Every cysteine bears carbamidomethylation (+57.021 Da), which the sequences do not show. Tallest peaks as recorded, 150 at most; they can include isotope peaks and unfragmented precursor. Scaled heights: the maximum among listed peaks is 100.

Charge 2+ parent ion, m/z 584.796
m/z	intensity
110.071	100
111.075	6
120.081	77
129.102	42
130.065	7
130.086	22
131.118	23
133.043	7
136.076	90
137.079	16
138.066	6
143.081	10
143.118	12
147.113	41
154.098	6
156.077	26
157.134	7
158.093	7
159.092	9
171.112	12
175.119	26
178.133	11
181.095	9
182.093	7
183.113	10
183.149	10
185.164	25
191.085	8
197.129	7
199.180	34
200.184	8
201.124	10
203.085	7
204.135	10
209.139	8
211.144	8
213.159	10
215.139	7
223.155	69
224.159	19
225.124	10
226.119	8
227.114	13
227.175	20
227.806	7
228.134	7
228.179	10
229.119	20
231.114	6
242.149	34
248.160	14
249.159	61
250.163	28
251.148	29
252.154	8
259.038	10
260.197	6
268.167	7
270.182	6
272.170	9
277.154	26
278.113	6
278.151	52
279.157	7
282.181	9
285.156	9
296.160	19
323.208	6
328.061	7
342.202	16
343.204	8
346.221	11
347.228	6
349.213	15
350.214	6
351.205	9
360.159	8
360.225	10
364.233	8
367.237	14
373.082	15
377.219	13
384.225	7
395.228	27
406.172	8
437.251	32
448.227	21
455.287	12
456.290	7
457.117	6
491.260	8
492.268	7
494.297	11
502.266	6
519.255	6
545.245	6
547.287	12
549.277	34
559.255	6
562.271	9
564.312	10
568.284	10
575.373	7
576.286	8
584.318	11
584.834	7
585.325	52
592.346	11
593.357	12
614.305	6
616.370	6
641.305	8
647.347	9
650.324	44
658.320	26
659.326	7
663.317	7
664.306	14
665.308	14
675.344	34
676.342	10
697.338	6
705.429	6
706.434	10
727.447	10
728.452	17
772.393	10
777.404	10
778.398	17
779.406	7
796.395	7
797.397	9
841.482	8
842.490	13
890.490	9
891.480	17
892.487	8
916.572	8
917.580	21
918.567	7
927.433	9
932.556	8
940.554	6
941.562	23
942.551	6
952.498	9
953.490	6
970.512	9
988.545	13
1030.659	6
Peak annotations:
156.077  y(1) +H
227.114  y(2) +A
437.251  y(4) +PL
697.338  y(6) +EM
796.395  y(7) +V
927.433  y(8) +M
242.149  b(2) +LQ
138.066  y(1)-H2O
778.398  y(7)-H2O
225.124  b(2)-NH3
576.286  precursor-NH3++
110.071  immonium H
111.075  immonium H isotope
779.406  y(7)-H2O isotope
Call: LQMVEMPLAH (60%)
Measured neutral mass: 1167.577 Da

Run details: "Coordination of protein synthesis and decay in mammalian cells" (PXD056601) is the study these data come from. The sample was prepared from Mus musculus. Proteins were digested with trypsin. For these measurements the instrument was Orbitrap Exploris 480 and fragmentation was done by HCD.